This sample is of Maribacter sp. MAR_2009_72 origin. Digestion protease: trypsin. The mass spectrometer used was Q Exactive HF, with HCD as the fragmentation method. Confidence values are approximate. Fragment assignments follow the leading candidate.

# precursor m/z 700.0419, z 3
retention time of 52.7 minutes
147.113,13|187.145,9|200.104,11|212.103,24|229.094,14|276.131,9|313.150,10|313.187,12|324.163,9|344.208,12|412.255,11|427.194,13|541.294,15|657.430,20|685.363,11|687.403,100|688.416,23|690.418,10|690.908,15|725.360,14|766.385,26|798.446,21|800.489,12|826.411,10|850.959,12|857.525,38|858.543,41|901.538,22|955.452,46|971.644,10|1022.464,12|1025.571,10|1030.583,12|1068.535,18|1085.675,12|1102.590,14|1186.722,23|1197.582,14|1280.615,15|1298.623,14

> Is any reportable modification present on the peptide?
No, none to report.

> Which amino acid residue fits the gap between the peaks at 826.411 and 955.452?
The interval measures 129.041 and matches glutamate (E), residue mass 129.043.

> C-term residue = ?
Lysine, symbol K.

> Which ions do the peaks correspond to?
y6 = 687.403, b7 = 955.452, y8 = 901.538, b8 = 1068.535, b10-H2O = 1280.615, b10 = 1298.623, b9 = 1197.582, b5 = 725.360, y1 = 147.113, y6++ = 344.208, y7 = 800.489, y9 = 1030.583, int(PSK) = 313.187, int(PSKV) = 412.255, b6 = 826.411

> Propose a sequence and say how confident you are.
YREYLTELETIPSKVEK 0.99